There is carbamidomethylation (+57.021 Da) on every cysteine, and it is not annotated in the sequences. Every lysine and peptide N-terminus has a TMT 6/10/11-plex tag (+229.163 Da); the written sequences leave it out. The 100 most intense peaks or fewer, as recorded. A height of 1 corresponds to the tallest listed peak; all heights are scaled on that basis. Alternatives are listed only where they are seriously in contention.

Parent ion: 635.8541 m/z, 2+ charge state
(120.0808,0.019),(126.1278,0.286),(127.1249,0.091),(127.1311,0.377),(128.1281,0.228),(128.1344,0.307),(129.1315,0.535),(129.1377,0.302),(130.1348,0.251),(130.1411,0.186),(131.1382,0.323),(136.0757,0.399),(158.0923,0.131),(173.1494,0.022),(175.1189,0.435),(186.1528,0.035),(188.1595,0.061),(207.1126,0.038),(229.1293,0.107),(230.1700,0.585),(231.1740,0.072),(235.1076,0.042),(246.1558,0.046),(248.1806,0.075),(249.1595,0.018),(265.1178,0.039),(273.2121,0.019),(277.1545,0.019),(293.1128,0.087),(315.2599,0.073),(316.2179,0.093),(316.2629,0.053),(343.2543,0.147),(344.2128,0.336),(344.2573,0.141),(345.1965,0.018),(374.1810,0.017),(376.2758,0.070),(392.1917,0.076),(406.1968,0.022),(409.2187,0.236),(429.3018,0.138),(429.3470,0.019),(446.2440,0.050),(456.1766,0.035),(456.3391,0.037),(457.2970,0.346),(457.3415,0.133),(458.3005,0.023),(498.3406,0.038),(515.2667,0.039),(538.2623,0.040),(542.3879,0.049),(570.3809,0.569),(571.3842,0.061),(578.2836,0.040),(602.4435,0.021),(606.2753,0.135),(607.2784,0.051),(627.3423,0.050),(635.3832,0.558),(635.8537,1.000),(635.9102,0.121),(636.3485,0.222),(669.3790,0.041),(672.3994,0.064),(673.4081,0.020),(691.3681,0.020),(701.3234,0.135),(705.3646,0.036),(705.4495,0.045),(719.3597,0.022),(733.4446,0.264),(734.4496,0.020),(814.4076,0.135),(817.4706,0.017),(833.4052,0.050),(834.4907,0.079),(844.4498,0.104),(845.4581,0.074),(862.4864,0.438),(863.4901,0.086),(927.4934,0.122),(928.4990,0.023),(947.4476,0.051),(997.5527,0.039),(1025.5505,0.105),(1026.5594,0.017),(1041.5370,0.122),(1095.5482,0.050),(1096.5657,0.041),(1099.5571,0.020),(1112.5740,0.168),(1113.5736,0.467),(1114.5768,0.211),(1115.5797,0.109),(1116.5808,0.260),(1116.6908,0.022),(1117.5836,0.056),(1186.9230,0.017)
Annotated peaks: reporter ion = 126.1278, reporter ion = 127.1249, reporter ion = 127.1311, reporter ion = 128.1281, reporter ion = 128.1344, reporter ion = 129.1315, reporter ion = 129.1377, reporter ion = 130.1348, reporter ion = 130.1411, reporter ion = 131.1382, immonium Y = 136.0757, y1-NH3 = 158.0923, y1 = 175.1189, internal YA-CO = 207.1126, y2-NH3 = 229.1293, whole tag = 230.1700, whole tag isotope = 231.1740, internal YA = 235.1076, y2 = 246.1558, internal LY-CO = 249.1595, internal YE-CO = 265.1178, internal LY = 277.1545, internal YE = 293.1128, a1 = 316.2179, b1 = 344.2128, y3-NH3 = 392.1917, internal LYE = 406.1968, y3 = 409.2187, a2 = 429.3018, internal YEY = 456.1766, b2 = 457.2970, b2 isotope = 458.3005, y4 = 538.2623, a3 = 542.3879, b3 = 570.3809, b3 isotope = 571.3842, p-NH3++ = 627.3423, p++ = 635.8537, y5 = 701.3234, a4 = 705.4495, b4 = 733.4446, b4 isotope = 734.4496, y6 = 814.4076, a5 = 834.4907, b5 = 862.4864, b5 isotope = 863.4901, y7 = 927.4934, y7 isotope = 928.4990, a6 = 997.5527, b6 = 1025.5505, b6 isotope = 1026.5594
Sequence: NLLYEYAR - very high, 99%
Molecular formula: C56[13C]4H92N13[15N]O16
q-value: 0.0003
Protein match: Serine--tRNA ligase, mitochondrial (SARS2, Q9NP81)
Location: 42-49
Protein's organism: Homo sapiens
Measured neutral mass: 1269.694 Da

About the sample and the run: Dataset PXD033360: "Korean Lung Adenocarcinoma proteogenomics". Origin (species): Homo sapiens. The sample: material: lung tissue; clinical group: never-smoker lung adenocarcinoma without EGFR or ALK alteration; extract: tryptic peptides, high-pH reversed-phase fraction, global proteome; fraction: 8. The digesting enzyme was trypsin. Instrument: Q Exactive, HCD.